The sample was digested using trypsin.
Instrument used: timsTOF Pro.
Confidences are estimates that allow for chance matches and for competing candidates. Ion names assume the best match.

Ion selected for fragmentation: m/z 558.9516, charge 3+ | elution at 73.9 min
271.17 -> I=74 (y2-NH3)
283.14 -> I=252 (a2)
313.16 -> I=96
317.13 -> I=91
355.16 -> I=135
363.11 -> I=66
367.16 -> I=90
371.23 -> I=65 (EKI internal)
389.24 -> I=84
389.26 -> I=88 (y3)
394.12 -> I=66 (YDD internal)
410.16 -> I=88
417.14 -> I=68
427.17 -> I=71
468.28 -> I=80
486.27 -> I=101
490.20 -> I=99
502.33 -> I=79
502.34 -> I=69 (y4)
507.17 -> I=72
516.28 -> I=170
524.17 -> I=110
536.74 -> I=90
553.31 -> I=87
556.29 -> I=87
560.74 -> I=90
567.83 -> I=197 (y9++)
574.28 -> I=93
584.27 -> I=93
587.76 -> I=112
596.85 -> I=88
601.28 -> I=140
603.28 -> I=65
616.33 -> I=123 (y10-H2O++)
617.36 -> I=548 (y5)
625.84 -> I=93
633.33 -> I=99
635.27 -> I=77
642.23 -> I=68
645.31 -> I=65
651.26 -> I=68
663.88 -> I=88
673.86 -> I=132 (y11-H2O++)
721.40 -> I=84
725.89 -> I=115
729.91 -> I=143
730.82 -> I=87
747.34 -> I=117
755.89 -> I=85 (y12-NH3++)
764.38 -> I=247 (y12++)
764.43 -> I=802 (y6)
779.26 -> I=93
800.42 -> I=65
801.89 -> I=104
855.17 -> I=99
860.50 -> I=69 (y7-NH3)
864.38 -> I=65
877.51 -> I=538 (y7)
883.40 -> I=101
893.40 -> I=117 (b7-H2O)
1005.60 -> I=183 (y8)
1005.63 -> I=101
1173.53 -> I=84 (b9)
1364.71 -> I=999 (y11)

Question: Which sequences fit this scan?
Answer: FYDDEKIFDITLR, near certain, 99%